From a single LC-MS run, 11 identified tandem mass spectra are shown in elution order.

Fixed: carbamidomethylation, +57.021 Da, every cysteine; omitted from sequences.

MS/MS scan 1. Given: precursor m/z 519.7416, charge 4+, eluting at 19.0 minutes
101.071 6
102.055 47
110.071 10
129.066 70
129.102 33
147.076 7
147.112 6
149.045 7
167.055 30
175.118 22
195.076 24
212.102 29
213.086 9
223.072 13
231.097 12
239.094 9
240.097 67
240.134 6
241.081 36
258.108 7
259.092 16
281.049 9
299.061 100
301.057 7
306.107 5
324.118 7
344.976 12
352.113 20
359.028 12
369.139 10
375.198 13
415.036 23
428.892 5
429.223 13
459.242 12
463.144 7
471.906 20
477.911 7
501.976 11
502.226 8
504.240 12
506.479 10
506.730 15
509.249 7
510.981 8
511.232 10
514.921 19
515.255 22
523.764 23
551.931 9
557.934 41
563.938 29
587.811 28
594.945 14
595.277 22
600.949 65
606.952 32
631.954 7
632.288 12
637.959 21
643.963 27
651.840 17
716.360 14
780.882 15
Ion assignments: [(175.118, "y1"), (375.198, "y3"), (504.240, "y4"), (459.242, "y7 2+"), (523.764, "y8 2+"), (587.811, "y9 2+"), (651.840, "y10 2+"), (716.360, "y11 2+"), (477.911, "y11 3+"), (780.882, "y12 2+"), (563.938, "y13 3+"), (606.952, "y14 3+"), (258.108, "b2"), (515.255, "y8-NH3 2+"), (240.097, "b2-H2O"), (241.081, "b2-NH3"), (369.139, "b3-H2O"), (102.055, "a1"), (101.071, "immonium Q")]
Interpretation: EQEEEEQKEREKEAER, probability 99%
Mods: none
Chemical formula: C82H134N26O37
Precursor mass error: -1.5 ppm
Bond coverage: 11 of 15
Neutral mass: 2074.937 Da
Residues whose order the peaks leave open: E1-Q2, R10-K12, A14-E15

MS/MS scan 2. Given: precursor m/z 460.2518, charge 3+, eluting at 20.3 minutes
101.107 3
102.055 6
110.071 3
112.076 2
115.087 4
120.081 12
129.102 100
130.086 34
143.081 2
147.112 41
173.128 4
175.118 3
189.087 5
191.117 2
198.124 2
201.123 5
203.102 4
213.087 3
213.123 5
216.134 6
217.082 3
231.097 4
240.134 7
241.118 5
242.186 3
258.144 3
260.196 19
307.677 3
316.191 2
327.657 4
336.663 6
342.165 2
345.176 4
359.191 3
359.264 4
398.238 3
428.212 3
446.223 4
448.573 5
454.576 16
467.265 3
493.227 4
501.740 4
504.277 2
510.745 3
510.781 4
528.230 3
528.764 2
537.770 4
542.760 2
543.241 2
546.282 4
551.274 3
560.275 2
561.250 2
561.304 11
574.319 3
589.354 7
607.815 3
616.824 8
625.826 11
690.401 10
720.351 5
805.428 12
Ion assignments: [(147.112, "y1"), (260.196, "y2"), (359.264, "y3"), (589.354, "y5"), (690.401, "y6"), (805.428, "y7"), (467.265, "y8 2+"), (510.781, "y9 2+"), (561.304, "y10 2+"), (625.826, "y11 2+"), (258.144, "b2"), (359.191, "b3"), (446.223, "b4"), (574.319, "b5"), (345.176, "b6 2+"), (510.745, "b9 2+"), (560.275, "b10 2+"), (616.824, "b11 2+"), (129.102, "y1-H2O"), (130.086, "y1-NH3"), (242.186, "y2-H2O"), (240.134, "b2-H2O"), (241.118, "b2-NH3"), (342.165, "b3-NH3"), (428.212, "b4-H2O"), (336.663, "b6-NH3 2+"), (501.740, "b9-H2O 2+"), (551.274, "b10-H2O 2+"), (607.815, "b11-H2O 2+"), (101.107, "a1"), (454.576, "prec-NH3 3+"), (173.128, "TV-CO internal"), (189.087, "TS internal"), (198.124, "SK-H2O internal"), (201.123, "TV internal"), (203.102, "ET-CO internal"), (213.087, "ET-H2O internal"), (216.134, "SK internal"), (217.082, "DT internal"), (231.097, "ET internal"), (102.055, "immonium E")]
Interpretation: KETSKDTETVLK, probability 99%
Mods: none
Chemical formula: C58H103N15O23
Precursor mass error: -1.1 ppm
Bond coverage: 10 of 11
Neutral mass: 1377.734 Da
Residues whose order the peaks leave open: E8-T9

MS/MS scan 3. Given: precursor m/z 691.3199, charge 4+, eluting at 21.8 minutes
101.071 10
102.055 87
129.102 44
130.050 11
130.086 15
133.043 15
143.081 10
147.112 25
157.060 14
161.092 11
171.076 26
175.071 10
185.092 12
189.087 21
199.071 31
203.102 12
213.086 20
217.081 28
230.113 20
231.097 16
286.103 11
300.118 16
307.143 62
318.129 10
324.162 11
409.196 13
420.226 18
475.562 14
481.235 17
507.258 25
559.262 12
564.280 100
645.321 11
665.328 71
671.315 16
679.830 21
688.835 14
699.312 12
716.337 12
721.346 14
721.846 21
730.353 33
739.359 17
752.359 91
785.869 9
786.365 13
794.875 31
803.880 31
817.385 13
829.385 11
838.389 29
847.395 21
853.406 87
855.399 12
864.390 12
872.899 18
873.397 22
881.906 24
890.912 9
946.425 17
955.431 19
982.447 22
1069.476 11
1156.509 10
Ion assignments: [(147.112, "y1"), (307.143, "y2"), (420.226, "y3"), (507.258, "y4"), (564.280, "y5"), (665.328, "y6"), (752.359, "y7"), (853.406, "y8"), (982.447, "y9"), (1069.476, "y10"), (1156.509, "y11"), (230.113, "b2"), (645.321, "b12 2+"), (688.835, "b13 2+"), (739.359, "b14 2+"), (803.880, "b15 2+"), (847.395, "b16 2+"), (890.912, "b17 2+"), (955.431, "b18 2+"), (129.102, "y1-H2O"), (130.086, "y1-NH3"), (324.162, "y6-H2O 2+"), (213.086, "b2-NH3"), (679.830, "b13-H2O 2+"), (730.353, "b14-H2O 2+"), (794.875, "b15-H2O 2+"), (838.389, "b16-H2O 2+"), (881.906, "b17-H2O 2+"), (946.425, "b18-H2O 2+"), (101.071, "a1"), (157.060, "SS-H2O internal"), (161.092, "ST-CO internal"), (171.076, "ST-H2O internal"), (175.071, "SS internal"), (189.087, "ST internal"), (199.071, "TD-H2O internal"), (203.102, "TE-CO internal"), (217.081, "TD internal"), (231.097, "TE internal"), (300.118, "STE-H2O internal"), (318.129, "STE internal"), (102.055, "immonium E"), (133.043, "immonium C(cam)")]
Interpretation: QTLKDKTGTDSNSTESSETSTGSLCK, probability 99%
Mods: only the fixed ones
Chemical formula: C108H184N32O50S
Precursor mass error: -2.0 ppm
Bond coverage: 15 of 25
Neutral mass: 2761.250 Da
Residues whose order the peaks leave open: Q1-T2, L3-N12

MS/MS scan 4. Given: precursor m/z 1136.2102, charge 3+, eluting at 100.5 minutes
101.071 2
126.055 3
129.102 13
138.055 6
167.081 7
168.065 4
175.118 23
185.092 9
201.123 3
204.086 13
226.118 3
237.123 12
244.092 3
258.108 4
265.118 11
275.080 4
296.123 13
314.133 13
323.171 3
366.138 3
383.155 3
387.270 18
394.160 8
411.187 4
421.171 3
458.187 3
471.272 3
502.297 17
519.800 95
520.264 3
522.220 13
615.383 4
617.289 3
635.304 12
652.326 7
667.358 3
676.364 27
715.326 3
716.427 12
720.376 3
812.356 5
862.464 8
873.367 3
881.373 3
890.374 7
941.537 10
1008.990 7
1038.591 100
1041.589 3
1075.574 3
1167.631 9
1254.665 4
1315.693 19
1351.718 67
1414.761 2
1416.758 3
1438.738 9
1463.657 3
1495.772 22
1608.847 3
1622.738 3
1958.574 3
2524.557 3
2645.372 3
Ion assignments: [(175.118, "y1"), (387.270, "y3"), (502.297, "y4"), (615.383, "y5"), (716.427, "y6"), (941.537, "y8"), (471.272, "y8 2+"), (1038.591, "y9"), (519.800, "y9 2+"), (1167.631, "y10"), (1254.665, "y11"), (1351.718, "y12"), (676.364, "y12 2+"), (1438.738, "y13"), (1495.772, "y14"), (1608.847, "y15"), (265.118, "b2"), (394.160, "b3"), (522.220, "b4"), (635.304, "b5"), (862.464, "b7"), (1463.657, "b12"), (812.356, "b13 2+"), (667.358, "y12-H2O 2+"), (617.289, "b5-H2O"), (890.374, "b15-H2O 2+"), (237.123, "a2"), (167.081, "SP-H2O internal"), (185.092, "SP internal"), (201.123, "SL internal"), (226.118, "PQ internal"), (244.092, "EN internal"), (258.108, "EQ internal"), (275.080, "NC internal"), (296.123, "PSE-H2O internal"), (314.133, "PSE internal"), (323.171, "PPQ internal"), (411.187, "PSEP internal"), (421.171, "YEQ internal"), (458.187, "VDEN internal"), (652.326, "PPQTLD internal"), (101.071, "immonium Q")]
Interpretation: TYEQIKVDENENCSSLGSPSEPPQTLDLVR picked at isotope +1, probability 90%
Mods: only the fixed ones
Chemical formula: C143H229N39O55S
Bond coverage: 20 of 29
Neutral mass: 3405.609 Da (M+1 peak)
Residues whose order the peaks leave open: T1-Y2, K6-V7, D8-N12, P23-Q24, L28-V29

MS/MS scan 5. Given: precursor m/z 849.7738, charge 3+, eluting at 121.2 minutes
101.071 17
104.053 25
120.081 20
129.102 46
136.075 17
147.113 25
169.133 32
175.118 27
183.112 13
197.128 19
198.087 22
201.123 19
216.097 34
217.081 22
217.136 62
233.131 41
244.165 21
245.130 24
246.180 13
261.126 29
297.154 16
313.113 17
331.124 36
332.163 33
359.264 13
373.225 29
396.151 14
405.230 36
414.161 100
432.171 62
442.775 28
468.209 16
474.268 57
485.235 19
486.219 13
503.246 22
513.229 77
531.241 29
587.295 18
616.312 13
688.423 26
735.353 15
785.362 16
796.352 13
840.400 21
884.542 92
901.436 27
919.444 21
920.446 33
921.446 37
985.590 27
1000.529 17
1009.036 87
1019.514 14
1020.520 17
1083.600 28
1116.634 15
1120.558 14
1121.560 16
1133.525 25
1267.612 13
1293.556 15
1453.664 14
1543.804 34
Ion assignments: [(147.113, "y1"), (246.180, "y2"), (359.264, "y3"), (688.423, "y6"), (884.542, "y8"), (442.775, "y8 2+"), (985.590, "y9"), (1116.634, "y10"), (1543.804, "y14"), (1009.036, "y18 2+"), (217.081, "b2"), (331.124, "b3"), (432.171, "b4"), (531.241, "b5"), (129.102, "y1-H2O"), (1000.529, "y18-NH3 2+"), (313.113, "b3-H2O"), (414.161, "b4-H2O"), (513.229, "b5-H2O"), (921.446, "b17-H2O 2+"), (503.246, "a5"), (169.133, "VP-CO internal"), (183.112, "TV-H2O internal"), (197.128, "VP internal"), (198.087, "NT-H2O internal"), (201.123, "TV internal"), (216.097, "NT internal"), (245.130, "PF internal"), (373.225, "PFK internal"), (474.268, "PFKT internal"), (104.053, "immonium M"), (120.081, "immonium F")]
Interpretation: TDNTVPFKTPSNEMTPVTIDLVK, probability 99%
Mods: none
Chemical formula: C112H183N27O38S
Precursor mass error: +2.3 ppm
Bond coverage: 12 of 22
Neutral mass: 2546.300 Da
Residues whose order the peaks leave open: T1-D2, P6-T9, P10-E13, P16-V17, T18-D20

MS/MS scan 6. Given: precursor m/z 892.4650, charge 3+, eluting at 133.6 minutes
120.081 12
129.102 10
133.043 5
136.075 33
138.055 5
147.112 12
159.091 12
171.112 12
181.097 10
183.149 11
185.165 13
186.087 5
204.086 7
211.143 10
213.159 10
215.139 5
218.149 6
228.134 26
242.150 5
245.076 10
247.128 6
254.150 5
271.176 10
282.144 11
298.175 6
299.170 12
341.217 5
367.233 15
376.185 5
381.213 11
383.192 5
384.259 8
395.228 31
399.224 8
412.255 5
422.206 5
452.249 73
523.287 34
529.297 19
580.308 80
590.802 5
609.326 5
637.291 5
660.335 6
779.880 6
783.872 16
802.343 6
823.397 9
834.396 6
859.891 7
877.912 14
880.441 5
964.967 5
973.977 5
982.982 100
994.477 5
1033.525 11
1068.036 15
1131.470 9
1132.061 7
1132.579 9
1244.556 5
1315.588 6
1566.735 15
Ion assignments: [(147.112, "y1"), (422.206, "y4"), (247.128, "y5 2+"), (880.441, "y8"), (994.477, "y9"), (1566.735, "y14"), (783.872, "y14 2+"), (834.396, "y15 2+"), (877.912, "y16 2+"), (982.982, "y18 2+"), (1068.036, "y20 2+"), (1132.061, "y22 2+"), (299.170, "b3"), (412.255, "b4"), (129.102, "y1-H2O"), (973.977, "y18-H2O 2+"), (282.144, "b3-NH3"), (395.228, "b4-NH3"), (452.249, "b5-NH3"), (523.287, "b6-NH3"), (580.308, "b7-NH3"), (271.176, "a3"), (384.259, "a4"), (171.112, "AV internal"), (183.149, "LP-CO internal"), (185.165, "VL-CO internal"), (186.087, "GAG internal"), (211.143, "LP internal"), (213.159, "VL internal"), (215.139, "TI internal"), (228.134, "IN internal"), (242.150, "LGA internal"), (298.175, "PIS internal"), (341.217, "AVLG internal"), (399.224, "PIST internal"), (133.043, "immonium C(cam)")]
Interpretation: QAVLGAGLPISTPCTTINKVCASGMK picked at isotope +1, probability 90%
Mods: only the fixed ones
Chemical formula: C113H196N32O36S3
Bond coverage: 12 of 25
Neutral mass: 2674.373 Da (M+1 peak)
Residues whose order the peaks leave open: Q1-V3, G5-A6, G7-L8, P9-I10, P13-I17, K19-C21, S23-M25

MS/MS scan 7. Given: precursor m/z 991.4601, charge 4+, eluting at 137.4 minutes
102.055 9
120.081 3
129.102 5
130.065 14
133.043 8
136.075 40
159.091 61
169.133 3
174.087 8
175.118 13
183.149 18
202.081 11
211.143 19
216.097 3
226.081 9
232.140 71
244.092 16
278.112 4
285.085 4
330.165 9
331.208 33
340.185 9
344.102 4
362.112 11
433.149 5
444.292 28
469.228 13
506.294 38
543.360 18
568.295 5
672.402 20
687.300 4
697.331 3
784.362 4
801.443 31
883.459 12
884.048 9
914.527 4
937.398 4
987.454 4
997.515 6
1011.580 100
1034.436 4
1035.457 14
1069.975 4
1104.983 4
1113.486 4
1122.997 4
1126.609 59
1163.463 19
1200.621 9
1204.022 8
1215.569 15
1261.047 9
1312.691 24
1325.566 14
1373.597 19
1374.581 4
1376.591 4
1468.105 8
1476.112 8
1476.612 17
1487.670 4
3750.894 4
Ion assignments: [(175.118, "y1"), (232.140, "y2"), (331.208, "y3"), (444.292, "y4"), (543.360, "y5"), (672.402, "y6"), (801.443, "y7"), (914.527, "y8"), (1011.580, "y9"), (506.294, "y9 2+"), (1126.609, "y10"), (1312.691, "y11"), (202.081, "b2"), (362.112, "b3"), (433.149, "b4"), (1163.463, "b11"), (1373.597, "b13"), (687.300, "b13 2+"), (937.398, "b17 2+"), (1035.457, "b19 2+"), (1204.022, "b22 2+"), (1261.047, "b23 2+"), (1325.566, "b24 2+"), (884.048, "b24 3+"), (1476.112, "b26 2+"), (344.102, "b3-H2O"), (1069.975, "b20-H2O 2+"), (1113.486, "b21-H2O 2+"), (174.087, "a2"), (183.149, "PL-CO internal"), (211.143, "PL internal"), (216.097, "NE-CO internal"), (226.081, "NE-H2O internal"), (244.092, "NE internal"), (278.112, "YN internal"), (340.185, "EPL internal"), (469.228, "PLEE internal"), (568.295, "PLEEV internal"), (697.331, "PKDCPV internal"), (102.055, "immonium E"), (133.043, "immonium C(cam)"), (136.075, "immonium Y"), (159.091, "immonium W"), (1476.612, "b26 2+ M+1")]
Interpretation: NSCAADDKATEPLPKDCPVSSYNEWDPLEEVIVGR picked at isotope +1, probability 90%
Mods: only the fixed ones
Chemical formula: C169H261N45O61S2
Bond coverage: 20 of 34
Neutral mass: 3961.811 Da (M+1 peak)
Residues whose order the peaks leave open: N1-S2, A5-E11, P12-L13, P14-C17, P18-V19, S20-Y22

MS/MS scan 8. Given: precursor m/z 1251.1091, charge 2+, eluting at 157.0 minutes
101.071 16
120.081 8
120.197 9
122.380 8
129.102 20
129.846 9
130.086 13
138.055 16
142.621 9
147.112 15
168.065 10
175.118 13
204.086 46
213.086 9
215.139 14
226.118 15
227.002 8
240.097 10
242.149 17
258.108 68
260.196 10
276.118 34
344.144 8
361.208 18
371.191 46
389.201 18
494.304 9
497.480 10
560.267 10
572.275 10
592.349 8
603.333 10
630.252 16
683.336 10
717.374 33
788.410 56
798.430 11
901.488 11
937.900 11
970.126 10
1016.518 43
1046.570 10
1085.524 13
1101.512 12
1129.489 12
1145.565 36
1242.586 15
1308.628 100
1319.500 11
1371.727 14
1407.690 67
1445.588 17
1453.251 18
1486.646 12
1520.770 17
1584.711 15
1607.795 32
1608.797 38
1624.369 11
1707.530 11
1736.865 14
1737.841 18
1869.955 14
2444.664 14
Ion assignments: [(147.112, "y1"), (260.196, "y2"), (603.333, "y5"), (717.374, "y6"), (788.410, "y7"), (901.488, "y8"), (1016.518, "y9"), (1145.565, "y10"), (1308.628, "y11"), (1407.690, "y12"), (1520.770, "y13"), (1607.795, "y14"), (1736.865, "y15"), (276.118, "b3"), (389.201, "b4"), (129.102, "y1-H2O"), (130.086, "y1-NH3"), (258.108, "b3-H2O"), (371.191, "b4-H2O"), (361.208, "a4"), (215.139, "TL internal"), (344.144, "DDL internal"), (120.081, "immonium F"), (1608.797, "y14 M+1")]
Interpretation: SSTLFNNESLVYEDIANDDLLK picked at isotope +1, probability 90%
Mods: none
Chemical formula: C109H170N26O41
Bond coverage: 15 of 21
Neutral mass: 2500.204 Da (M+1 peak)
Residues whose order the peaks leave open: S1-T3, F5-N7, D18-L20

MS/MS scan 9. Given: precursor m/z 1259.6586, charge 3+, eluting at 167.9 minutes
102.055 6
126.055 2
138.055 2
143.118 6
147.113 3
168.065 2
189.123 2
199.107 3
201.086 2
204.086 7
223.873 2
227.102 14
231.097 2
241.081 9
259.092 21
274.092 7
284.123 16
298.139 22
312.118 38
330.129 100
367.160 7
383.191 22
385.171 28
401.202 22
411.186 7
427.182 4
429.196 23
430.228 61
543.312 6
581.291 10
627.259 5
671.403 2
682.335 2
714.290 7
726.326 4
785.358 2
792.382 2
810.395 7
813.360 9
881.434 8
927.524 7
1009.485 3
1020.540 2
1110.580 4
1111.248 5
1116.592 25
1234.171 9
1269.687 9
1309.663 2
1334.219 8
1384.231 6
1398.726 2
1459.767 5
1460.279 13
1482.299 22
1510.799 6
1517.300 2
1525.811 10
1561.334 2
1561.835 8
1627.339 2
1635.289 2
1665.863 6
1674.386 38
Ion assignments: [(147.113, "y1"), (430.228, "y4"), (543.312, "y5"), (671.403, "y6"), (927.524, "y9"), (1269.687, "y12"), (1020.540, "y19 2+"), (1234.171, "y24 2+"), (1384.231, "y27 2+"), (1482.299, "y29 2+"), (1525.811, "y30 2+"), (1561.334, "y31 2+"), (1674.386, "y33 2+"), (259.092, "b2"), (330.129, "b3"), (429.196, "b4"), (726.326, "b7"), (813.360, "b8"), (1009.485, "b10"), (1517.300, "y30-NH3 2+"), (1665.863, "y33-NH3 2+"), (241.081, "b2-H2O"), (312.118, "b3-H2O"), (411.186, "b4-H2O"), (102.055, "a1"), (231.097, "a2"), (401.202, "a4"), (199.107, "PE-CO internal"), (201.086, "EA internal"), (227.102, "PE internal"), (284.123, "PGE internal"), (298.139, "PEA internal"), (385.171, "PEAS internal"), (581.291, "PEASPV internal"), (1561.835, "y31 2+ M+1")]
Interpretation: EEAVPEASPVTQAGASVITVETVIQENVGAQKIPGEK picked at isotope +1, probability 90%
Mods: none
Chemical formula: C163H271N43O59
Bond coverage: 15 of 36
Neutral mass: 3775.954 Da (M+1 peak)
Residues whose order the peaks leave open: P5-E6, P9-V10, T11-A13, G14-I18, T19-Q25, E26-V28, G29-Q31, P34-E36

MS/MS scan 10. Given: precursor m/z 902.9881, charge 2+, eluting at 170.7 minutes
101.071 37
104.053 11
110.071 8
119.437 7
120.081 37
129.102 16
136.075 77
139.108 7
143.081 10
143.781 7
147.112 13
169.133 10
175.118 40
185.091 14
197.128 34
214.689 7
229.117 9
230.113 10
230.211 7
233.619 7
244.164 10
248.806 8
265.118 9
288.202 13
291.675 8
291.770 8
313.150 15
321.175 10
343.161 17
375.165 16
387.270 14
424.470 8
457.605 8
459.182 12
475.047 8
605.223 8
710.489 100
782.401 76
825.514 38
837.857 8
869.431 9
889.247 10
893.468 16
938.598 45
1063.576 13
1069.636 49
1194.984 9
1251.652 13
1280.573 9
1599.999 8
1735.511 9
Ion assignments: [(175.118, "y1"), (288.202, "y2"), (387.270, "y3"), (710.489, "y6"), (825.514, "y7"), (938.598, "y8"), (1069.636, "y9"), (265.118, "b2"), (375.165, "b3-H2O"), (605.223, "b5-NH3"), (229.117, "DL internal"), (230.113, "TQ internal"), (343.161, "NDL internal"), (459.182, "TQND internal"), (101.071, "immonium Q"), (104.053, "immonium M"), (136.075, "immonium Y")]
Interpretation: YTQNDLMIDPLIVLR picked at isotope +1, probability 90%
Mods: none
Chemical formula: C81H134N20O24S
Bond coverage: 8 of 14
Neutral mass: 1803.962 Da (M+1 peak)
Residues whose order the peaks leave open: Y1-T2, Q3-L6, P10-I12

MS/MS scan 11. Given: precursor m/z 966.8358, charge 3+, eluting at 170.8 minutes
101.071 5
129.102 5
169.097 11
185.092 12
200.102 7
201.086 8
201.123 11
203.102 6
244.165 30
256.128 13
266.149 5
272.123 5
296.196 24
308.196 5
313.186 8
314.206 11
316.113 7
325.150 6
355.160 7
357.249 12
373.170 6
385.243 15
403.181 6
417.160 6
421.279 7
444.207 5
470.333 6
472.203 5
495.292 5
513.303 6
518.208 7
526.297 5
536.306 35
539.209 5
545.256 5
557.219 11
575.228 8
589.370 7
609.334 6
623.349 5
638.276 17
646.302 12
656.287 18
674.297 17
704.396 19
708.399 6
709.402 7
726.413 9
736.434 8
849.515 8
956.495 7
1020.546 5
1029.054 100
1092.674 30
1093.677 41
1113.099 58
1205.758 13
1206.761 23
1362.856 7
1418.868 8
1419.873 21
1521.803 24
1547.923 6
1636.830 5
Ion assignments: [(1521.803, "y13"), (1636.830, "y14"), (1029.054, "y18 2+"), (1113.099, "y20 2+"), (203.102, "b2"), (403.181, "b4"), (518.208, "b5"), (575.228, "b6"), (674.297, "b7"), (129.102, "y1-H2O"), (1020.546, "y18-NH3 2+"), (185.092, "b2-H2O"), (256.128, "b3-H2O"), (557.219, "b6-H2O"), (656.287, "b7-H2O"), (646.302, "a7"), (266.149, "PAP internal"), (272.123, "DGV internal"), (308.196, "PPL internal"), (316.113, "AED internal"), (417.160, "TAED internal"), (421.279, "PPLL internal"), (536.306, "PPLLD internal"), (589.370, "PAPPLL internal"), (101.071, "immonium Q")]
Interpretation: TTAEDGVPAPPLLDPIVQQFGQFSKDK, probability 90%
Mods: none
Chemical formula: C131H204N32O42
Precursor mass error: +1.5 ppm
Bond coverage: 8 of 26
Neutral mass: 2897.486 Da
Residues whose order the peaks leave open: A3-E4, P8-A9, P10-L13, P15-K27

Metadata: This one is from Homo sapiens. Experimental condition: method: strong cation exchange fractionation; extract: strong cation exchange peptide fraction; fraction: SCX fraction 4. Protease used: trypsin. Peptides were fragmented with HCD.